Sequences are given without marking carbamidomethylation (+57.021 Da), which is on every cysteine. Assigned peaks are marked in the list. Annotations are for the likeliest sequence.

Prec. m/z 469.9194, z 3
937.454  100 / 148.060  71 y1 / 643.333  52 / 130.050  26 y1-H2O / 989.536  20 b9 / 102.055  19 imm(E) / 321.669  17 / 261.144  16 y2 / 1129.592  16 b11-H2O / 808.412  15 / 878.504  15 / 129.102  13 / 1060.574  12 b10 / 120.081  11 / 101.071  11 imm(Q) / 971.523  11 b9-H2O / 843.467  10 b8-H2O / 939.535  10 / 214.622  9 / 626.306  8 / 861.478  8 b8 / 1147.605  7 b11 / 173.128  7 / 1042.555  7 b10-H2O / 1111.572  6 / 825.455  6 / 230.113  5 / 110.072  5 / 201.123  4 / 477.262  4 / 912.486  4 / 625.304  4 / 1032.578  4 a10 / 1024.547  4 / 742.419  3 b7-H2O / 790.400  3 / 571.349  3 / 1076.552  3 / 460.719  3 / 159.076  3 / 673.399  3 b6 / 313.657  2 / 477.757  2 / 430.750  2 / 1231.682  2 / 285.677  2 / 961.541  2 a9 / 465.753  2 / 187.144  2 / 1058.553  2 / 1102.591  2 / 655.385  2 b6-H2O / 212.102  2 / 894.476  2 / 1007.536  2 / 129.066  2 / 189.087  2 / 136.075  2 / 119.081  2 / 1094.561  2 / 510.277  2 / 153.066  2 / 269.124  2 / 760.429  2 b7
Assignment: KRTLSSSTQASIE (0.50); alternatively KRTLSSSTQASLE (0.50)

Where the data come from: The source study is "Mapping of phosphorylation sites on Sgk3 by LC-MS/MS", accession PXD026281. This one is from Homo sapiens. Sample conditions: strain: HEK 293T cells (expression host); material: purified recombinant Sgk3 protein; extract: GluC digest. The protease used was Glu-C. The mass spectrometer used for acquisition was Q Exactive. Peaks come from MaxQuant's processed lists, in which most multiply charged fragments are given as 1+.